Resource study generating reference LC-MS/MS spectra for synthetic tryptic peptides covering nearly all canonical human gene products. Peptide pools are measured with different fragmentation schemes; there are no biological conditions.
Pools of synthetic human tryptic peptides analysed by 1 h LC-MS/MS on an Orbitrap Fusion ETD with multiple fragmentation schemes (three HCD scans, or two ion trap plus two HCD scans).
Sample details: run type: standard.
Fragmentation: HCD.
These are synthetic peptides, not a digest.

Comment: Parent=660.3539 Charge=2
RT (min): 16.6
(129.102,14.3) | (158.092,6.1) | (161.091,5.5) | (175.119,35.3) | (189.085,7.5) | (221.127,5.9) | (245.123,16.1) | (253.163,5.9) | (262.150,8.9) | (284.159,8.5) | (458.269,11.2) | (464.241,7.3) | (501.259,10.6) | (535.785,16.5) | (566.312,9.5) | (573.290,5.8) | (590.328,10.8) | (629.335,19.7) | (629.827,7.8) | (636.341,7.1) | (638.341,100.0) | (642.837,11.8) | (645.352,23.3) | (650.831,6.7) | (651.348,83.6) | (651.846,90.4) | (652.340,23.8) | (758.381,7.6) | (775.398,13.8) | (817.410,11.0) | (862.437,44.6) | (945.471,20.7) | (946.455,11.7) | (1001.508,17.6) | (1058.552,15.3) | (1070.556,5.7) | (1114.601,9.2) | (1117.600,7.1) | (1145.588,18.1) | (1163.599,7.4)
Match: TSLRSNASQLSR (very strong, 99%)
Modifications: none | Precursor mass error: -1.6 ppm | Explained intensity: 63% | Neutral mass: 1318.693 Da | Residues the ladder does not order: T1-S2, L3-R4, N6-A7
Peak identities: {"y1-NH3": 158.092, "a2": 161.091, "y1": 175.119, "b2": 189.085, "y2-NH3": 245.123, "y2": 262.150, "b3-H2O": 284.159, "b4": 458.269, "b9-H2O(2+)": 464.241, "y9-NH3(2+)": 501.259, "y10(2+)": 566.312, "b11(2+)": 573.290, "y5": 590.328, "precursor-H2O(2+)": 651.348, "precursor-NH3(2+)": 651.846, "y7-NH3": 758.381, "y7": 775.398, "b8": 817.410, "y8": 862.437, "b9": 945.471, "y9-NH3": 1001.508, "b10": 1058.552, "y10-NH3": 1114.601, "b11": 1145.588}